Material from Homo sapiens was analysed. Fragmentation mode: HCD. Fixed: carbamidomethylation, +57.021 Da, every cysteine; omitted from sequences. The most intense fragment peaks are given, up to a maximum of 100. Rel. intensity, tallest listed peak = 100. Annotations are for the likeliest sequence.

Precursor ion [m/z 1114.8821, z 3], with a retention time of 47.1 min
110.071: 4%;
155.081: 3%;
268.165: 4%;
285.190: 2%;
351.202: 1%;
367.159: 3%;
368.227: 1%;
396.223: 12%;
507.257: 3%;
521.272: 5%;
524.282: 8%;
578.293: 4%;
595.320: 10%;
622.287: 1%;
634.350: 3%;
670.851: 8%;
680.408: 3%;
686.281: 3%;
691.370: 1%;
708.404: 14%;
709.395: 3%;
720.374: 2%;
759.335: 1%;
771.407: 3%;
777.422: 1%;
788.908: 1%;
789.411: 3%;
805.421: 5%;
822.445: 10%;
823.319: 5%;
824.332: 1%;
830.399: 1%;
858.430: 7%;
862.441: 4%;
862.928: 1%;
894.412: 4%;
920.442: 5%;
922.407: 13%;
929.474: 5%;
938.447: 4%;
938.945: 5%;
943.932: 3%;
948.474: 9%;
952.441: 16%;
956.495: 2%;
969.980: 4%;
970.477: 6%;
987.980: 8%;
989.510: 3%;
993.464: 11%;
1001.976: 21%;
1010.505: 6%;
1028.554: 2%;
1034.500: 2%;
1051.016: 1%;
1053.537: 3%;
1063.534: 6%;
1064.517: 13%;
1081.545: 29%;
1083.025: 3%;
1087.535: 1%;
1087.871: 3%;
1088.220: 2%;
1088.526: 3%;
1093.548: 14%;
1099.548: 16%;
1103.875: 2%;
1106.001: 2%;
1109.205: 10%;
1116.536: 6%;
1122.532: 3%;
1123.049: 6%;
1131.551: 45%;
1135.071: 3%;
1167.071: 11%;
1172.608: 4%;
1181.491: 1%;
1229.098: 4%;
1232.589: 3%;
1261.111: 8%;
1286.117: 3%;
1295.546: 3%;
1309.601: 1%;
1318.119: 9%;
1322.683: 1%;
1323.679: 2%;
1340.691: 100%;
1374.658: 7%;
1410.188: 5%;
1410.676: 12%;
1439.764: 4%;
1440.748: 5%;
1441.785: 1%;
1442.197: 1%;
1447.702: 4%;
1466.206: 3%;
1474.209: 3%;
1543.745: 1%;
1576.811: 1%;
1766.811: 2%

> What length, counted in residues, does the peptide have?
The peptide is 34 residues long.

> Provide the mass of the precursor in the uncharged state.
3341.624 Da. Working: subtract the proton mass 1.00728 from the m/z, then multiply by 3.

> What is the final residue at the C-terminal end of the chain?
That is arginine (R).

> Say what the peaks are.
y5 (521.272); y6 (634.350); y7 (771.407); y8 (858.430); y9 (929.474); y10 (1028.554); y12 (1172.608); y14 (1340.691); y14^2+ (670.851); y15 (1439.764); y15^2+ (720.374); y16 (1576.811); y16^2+ (788.908); y17^2+ (862.441); y19^2+ (948.474); y21^2+ (1034.500); y22^2+ (1083.025); y23^2+ (1131.551); y24^2+ (1167.071); y25^2+ (1232.589); y26^2+ (1261.111); y27^2+ (1318.119); y28^2+ (1374.658); y29^2+ (1410.188); y30^2+ (1474.209); b2 (155.081); b3 (268.165); b4 (396.223); b5 (524.282); b6 (595.320); b7 (708.404); b8 (822.445); b10 (1010.505); b11 (1081.545); b15 (1447.702); b18 (1766.811); b19^2+ (952.441); b20^2+ (1001.976); y14-H2O (1322.683); y14-NH3 (1323.679); y22-CH4SO^2+ (1051.016); y23-CH4SO^2+ (1099.548); y23-H2O^2+ (1122.532); y23-NH3^2+ (1123.049); y24-CH4SO^2+ (1135.071); y26-CH4SO^2+ (1229.098); y27-CH4SO^2+ (1286.117); y27-NH3^2+ (1309.601); b5-NH3 (507.257); b6-NH3 (578.293); b7-NH3 (691.370); b8-NH3 (805.421); b10-NH3 (993.464); b11-H2O (1063.534); b11-NH3 (1064.517); b19-NH3^2+ (943.932); b23-NH3^2+ (1106.001); a4 (368.227); a7 (680.408); precursor-CH4SO^3+ (1093.548); precursor-NH3^3+ (1109.205); internal PPGD (367.159); H immonium (110.071)

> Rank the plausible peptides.
1) PGLQQALNGMAPPGDTAM(+15.99)HVPAGSVASHLGTTSR - 99%

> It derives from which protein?
Tumor necrosis factor ligand superfamily member 8 (TNFSF8, P32971), residues 3 to 36.

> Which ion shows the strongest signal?
You are looking at y14 at m/z 1340.691, which corresponds to the last 14 residues (PAGSVASHLGTTSR), charge 1+.

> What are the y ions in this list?
y5, y6, y7, y8, y9, y10, y12, y14, y15, y16, y17, y19, y21, y22, y23, y24, y25, y26, y27, y28, y29 and y30.